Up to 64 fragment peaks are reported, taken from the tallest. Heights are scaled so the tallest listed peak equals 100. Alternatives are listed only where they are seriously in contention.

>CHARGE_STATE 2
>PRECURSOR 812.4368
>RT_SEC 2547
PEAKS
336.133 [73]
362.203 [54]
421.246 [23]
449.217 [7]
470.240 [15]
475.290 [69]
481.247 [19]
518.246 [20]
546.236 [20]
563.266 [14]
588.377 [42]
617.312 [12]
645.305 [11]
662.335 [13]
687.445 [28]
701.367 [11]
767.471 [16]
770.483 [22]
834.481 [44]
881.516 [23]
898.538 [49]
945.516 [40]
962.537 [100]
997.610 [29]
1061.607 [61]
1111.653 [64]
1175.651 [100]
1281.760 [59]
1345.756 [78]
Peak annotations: 362.203: y4; 475.290: y5 +L; 588.377: y6 +I; 687.445: y7 +V; 834.481: y8 +M[Oxidation]; 962.537: y9 +Q; 1061.607: y10 +V; 1175.651: y11 +N; 1345.756: y13 +GL; 563.266: b5; 662.335: b6 +V; 770.483: y8-CH4SO; 898.538: y9-CH4SO; 945.516: y9-NH3; 997.610: y10-CH4SO; 1111.653: y11-CH4SO; 1281.760: y13-CH4SO; 546.236: b5-NH3; 645.305: b6-NH3
Best hit: FMGLNVQM[Oxidation]VILGTGK
Confidence in the match: 0.99
Mods: oxidation on M8
Elemental formula: C72H122N18O20S2
Explained intensity: 80%
Bonds covered: 9 of 14
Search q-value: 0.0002

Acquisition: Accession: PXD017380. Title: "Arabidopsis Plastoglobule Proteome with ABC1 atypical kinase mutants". The analysed material came from Arabidopsis thaliana. Conditions of this sample: strain: Col-0; time: 2.5 weeks growth; medium: soil, 16 hour photoperiod. Proteolysis was carried out with trypsin. Which instrument? Q Exactive.